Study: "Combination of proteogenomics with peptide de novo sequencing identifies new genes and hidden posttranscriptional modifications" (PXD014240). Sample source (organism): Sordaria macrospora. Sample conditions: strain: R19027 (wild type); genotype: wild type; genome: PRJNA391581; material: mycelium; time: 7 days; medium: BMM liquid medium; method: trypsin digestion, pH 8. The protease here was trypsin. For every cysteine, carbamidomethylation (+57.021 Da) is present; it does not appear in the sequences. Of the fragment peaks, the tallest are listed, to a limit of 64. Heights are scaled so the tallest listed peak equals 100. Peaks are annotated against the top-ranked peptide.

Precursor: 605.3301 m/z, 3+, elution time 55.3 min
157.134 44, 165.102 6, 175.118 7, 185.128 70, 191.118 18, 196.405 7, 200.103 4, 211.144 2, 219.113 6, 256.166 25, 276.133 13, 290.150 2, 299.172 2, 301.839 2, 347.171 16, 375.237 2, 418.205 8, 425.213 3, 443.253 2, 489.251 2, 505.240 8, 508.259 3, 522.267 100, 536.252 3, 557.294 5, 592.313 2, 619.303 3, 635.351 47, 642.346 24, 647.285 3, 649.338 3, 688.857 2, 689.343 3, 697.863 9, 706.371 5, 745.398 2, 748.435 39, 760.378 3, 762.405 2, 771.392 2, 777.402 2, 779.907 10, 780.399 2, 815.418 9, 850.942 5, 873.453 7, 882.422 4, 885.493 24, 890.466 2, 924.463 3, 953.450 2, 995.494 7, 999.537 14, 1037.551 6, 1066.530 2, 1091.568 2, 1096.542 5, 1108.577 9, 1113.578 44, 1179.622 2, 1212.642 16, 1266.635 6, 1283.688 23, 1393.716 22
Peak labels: 157.134 (a2), 175.118 (y1), 185.128 (b2), 191.118 (int. AF-CO), 200.103 (int. QA), 211.144 (int. LP), 219.113 (int. AF), 256.166 (b3), 276.133 (int. FQ), 290.150 (int. AAF), 299.172 (int. QAV), 347.171 (int. AFQ), 418.205 (int. AAFQ), 425.213 (y3), 443.253 (y7(2+)), 505.240 (y4-NH3), 522.267 (y4), 557.294 (y9(2+)), 635.351 (y5), 642.346 (y11(2+)), 697.863 (y12-NH3(2+)), 706.371 (y12(2+)), 748.435 (y6), 771.392 (y13-NH3(2+)), 779.907 (y13(2+)), 815.418 (y14(2+)), 850.942 (y15(2+)), 885.493 (y7), 999.537 (y8), 1066.530 (b10), 1096.542 (y9-NH3), 1113.578 (y9), 1179.622 (b11), 1212.642 (y10), 1283.688 (y11), 1393.716 (y12-H2O)
ID: LAAFQAVNNHLLPSYR, probability 0.99
Calculated mass: 1812.9635 Da
Mass error: +2.7 ppm
Protein: Ribose-5-phosphate isomerase (SMACR_12866, A0A8S8ZPQ9)
Residues: 125-140
Precursor neutral mass: 1812.968 Da